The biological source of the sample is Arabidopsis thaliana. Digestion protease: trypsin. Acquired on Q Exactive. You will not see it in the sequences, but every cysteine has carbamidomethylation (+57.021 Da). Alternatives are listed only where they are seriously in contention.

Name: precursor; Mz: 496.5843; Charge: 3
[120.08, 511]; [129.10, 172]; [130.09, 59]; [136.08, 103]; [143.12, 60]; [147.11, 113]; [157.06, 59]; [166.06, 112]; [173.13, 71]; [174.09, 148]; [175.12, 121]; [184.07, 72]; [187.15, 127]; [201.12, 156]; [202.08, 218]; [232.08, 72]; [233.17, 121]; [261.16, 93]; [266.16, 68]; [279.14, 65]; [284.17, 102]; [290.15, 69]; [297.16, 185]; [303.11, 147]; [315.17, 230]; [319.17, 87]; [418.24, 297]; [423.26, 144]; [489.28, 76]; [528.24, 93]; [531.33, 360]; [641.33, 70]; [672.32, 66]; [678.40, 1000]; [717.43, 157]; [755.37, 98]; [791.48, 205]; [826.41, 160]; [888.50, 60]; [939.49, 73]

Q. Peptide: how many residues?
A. Residues: 13.

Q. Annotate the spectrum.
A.
mz,ion
147.11,y1
284.17,y2
528.24,y4
641.33,y5
755.37,y6
826.41,y7
939.49,y8
129.10,y1-H2O
130.09,y1-NH3
266.16,y2-H2O
290.15,AAF internal
303.11,CAA internal
120.08,imm(F)

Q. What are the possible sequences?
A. VCAAFLANIDEHK
Estimated confidence: firm